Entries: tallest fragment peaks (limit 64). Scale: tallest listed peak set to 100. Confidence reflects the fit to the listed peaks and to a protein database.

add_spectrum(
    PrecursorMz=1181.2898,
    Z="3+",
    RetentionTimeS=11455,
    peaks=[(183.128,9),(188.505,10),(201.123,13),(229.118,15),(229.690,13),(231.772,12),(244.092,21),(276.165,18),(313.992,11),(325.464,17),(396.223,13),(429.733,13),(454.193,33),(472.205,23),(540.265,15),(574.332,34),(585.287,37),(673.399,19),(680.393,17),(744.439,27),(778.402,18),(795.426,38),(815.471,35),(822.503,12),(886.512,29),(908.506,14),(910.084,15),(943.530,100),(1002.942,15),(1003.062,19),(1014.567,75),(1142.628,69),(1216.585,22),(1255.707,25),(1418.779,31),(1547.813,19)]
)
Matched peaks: 276.165 is y2 +TR | 574.332 is y5 +QVA | 673.399 is y6 +V | 744.439 is y7 +A | 815.471 is y8 +A | 886.512 is y9 +A | 943.530 is y10 +G | 1014.567 is y11 +A | 1142.628 is y12 +Q | 1255.707 is y13 +L | 1418.779 is y14 +Y | 1547.813 is y15 +E | 244.092 is b2 +EN | 472.205 is b4 +LD | 585.287 is b5 +I | 795.426 is b7 +PI | 908.506 is b8 +I | 454.193 is b4-H2O | 778.402 is b7-NH3 | 201.123 is internal LD-CO | 229.118 is internal LD | 396.223 is internal PAGGI
Proposed peptides:
- ENLDIPIIPAGGIFTGTDAVEYLQAGAAAVQVATR [99%]
Calculated monoisotopic mass: 3540.8464 Da; Share of listed intensity explained: 78%; Neutral mass: 3540.848 Da

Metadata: The origin of the sample is Chlorobaculum tepidum TLS. Recorded for this sample: material: whole cell lysate; time: 40 hours post incubation. Digestion protease: trypsin. Dissociation method: HCD.